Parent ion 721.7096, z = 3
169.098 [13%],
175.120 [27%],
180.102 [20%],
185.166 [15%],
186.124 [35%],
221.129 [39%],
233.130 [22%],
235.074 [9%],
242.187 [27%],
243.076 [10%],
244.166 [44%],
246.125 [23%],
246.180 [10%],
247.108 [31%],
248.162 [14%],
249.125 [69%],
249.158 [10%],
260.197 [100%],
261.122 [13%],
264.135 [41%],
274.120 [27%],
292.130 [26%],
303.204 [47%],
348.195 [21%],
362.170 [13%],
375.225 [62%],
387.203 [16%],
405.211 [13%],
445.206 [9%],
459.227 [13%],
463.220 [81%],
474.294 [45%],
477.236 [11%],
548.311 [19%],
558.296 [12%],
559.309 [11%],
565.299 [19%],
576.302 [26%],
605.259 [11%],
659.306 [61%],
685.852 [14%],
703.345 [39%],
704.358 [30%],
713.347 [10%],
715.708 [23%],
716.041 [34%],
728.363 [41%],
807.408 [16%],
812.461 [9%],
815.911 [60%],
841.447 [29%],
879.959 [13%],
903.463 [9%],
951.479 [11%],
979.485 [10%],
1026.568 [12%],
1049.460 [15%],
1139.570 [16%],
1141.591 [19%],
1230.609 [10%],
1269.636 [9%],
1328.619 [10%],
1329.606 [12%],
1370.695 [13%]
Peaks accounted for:
| m/z | ion |
|---|---|
| 246.18 | y2 +VK |
| 303.20 | y3 +G |
| 565.30 | y5 +FD |
| 728.36 | y6 +Y |
| 841.45 | y7 +L |
| 1026.57 | y8 +K[Carbamidomethyl] |
| 1141.59 | y9 +D |
| 1269.64 | y10 +Q |
| 1370.70 | y11 +T |
| 685.85 | y11++ |
| 815.91 | y13++ +PY |
| 879.96 | y14++ +K |
| 292.13 | b2 +QY |
| 405.21 | b3 +L |
| 274.12 | b2-H2O |
| 387.20 | b3-H2O |
| 264.14 | a2 |
| 715.71 | precursor-H2O+++ |
| 716.04 | precursor-NH3+++ |
| 362.17 | internal PYT |
| 605.26 | internal PYTQD |
Candidate: QYLKPYTQDK[Carbamidomethyl]LYFDGVK
Confidence: 0.90
Modifications: carbamidomethylation on K10; Formula: C102H151N23O29; Calculated mass: 2162.1048 Da; Mass error: +1.0 ppm; Explained intensity: 31%; Bond coverage: 12 of 16; Residues whose order the peaks leave open: Q1-Y2, P5-Y6, F13-D14, V16-K17

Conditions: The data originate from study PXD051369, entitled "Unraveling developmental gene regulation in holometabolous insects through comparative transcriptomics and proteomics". The specimen is from Bombyx mori. Recorded for this sample: material: whole animal; time: pupa, day 3 post-pupation; stage: pupa. The protease here was trypsin. Instrument = Orbitrap Exploris 480; fragmentation = HCD.